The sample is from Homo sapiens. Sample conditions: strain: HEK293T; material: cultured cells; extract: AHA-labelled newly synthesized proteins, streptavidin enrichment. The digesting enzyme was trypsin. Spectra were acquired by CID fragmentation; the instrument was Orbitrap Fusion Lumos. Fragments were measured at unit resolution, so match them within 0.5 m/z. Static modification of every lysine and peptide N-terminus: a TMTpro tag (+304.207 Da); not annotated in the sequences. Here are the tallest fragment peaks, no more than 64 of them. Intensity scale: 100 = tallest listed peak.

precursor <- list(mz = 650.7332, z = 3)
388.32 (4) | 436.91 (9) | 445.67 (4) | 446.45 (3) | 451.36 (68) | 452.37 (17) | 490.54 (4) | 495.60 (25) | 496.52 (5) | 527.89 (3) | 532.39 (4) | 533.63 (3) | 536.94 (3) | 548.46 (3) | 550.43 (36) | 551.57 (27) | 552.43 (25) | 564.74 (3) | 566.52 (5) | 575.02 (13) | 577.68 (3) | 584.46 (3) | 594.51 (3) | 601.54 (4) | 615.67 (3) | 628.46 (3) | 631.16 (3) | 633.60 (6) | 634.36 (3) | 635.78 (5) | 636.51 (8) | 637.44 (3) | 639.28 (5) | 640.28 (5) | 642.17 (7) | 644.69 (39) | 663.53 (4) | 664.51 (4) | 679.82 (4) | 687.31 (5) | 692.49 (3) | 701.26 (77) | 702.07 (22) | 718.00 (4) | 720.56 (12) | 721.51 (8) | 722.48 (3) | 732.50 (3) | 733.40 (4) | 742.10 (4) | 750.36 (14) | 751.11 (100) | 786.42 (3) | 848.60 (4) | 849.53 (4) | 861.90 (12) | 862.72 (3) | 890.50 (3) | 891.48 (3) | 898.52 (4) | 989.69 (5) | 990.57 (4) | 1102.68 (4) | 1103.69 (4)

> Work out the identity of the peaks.
* 451.36 = y1
* 550.43 = y2
* 663.53 = y3
* 720.56 = y4
* 848.60 = y5
* 566.52 = y8(2+)
* 732.50 = b4
* 890.50 = b6
* 989.69 = b7
* 495.60 = b7(2+)
* 1102.68 = b8
* 644.69 = b10(2+)
* 701.26 = b11(2+)
* 750.36 = b12(2+)
* 436.91 = b6-H2O(2+)
* 452.37 = y1 M+1

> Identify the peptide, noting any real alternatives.
1. NLEASAVIQGLVK [high, 99%]